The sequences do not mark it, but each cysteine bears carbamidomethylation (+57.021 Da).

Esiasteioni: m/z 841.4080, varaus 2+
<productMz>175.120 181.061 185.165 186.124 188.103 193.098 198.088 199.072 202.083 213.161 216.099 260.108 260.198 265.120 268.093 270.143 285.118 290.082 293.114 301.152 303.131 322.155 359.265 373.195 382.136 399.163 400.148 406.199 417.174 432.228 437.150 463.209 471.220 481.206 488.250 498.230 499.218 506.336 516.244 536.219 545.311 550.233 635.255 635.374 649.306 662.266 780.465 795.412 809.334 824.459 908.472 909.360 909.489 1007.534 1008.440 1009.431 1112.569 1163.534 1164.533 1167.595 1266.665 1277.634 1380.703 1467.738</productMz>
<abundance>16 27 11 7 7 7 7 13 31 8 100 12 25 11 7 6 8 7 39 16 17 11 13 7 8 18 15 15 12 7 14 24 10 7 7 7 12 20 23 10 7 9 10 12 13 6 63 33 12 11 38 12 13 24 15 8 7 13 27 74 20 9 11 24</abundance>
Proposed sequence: YELIGVVSWGN(deam)GCAR
Match probability: 0.70
Other contenders: none
Neutral mass: 1680.801 Da
Marked peaks: 175.12 [y1]; 463.21 [y4]; 635.26 [y6]; 1163.53 [y11]; 293.11 [b2]; 406.20 [b3]; 265.12 [a2]

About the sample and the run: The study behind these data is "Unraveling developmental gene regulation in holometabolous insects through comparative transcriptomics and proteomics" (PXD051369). Sample source (organism): Bombyx mori. Sample conditions: material: whole animal; time: pupa, day 3 post-pupation; stage: pupa. Digestion enzyme: trypsin. Mass spectrometer Orbitrap Exploris 480, fragmentation HCD.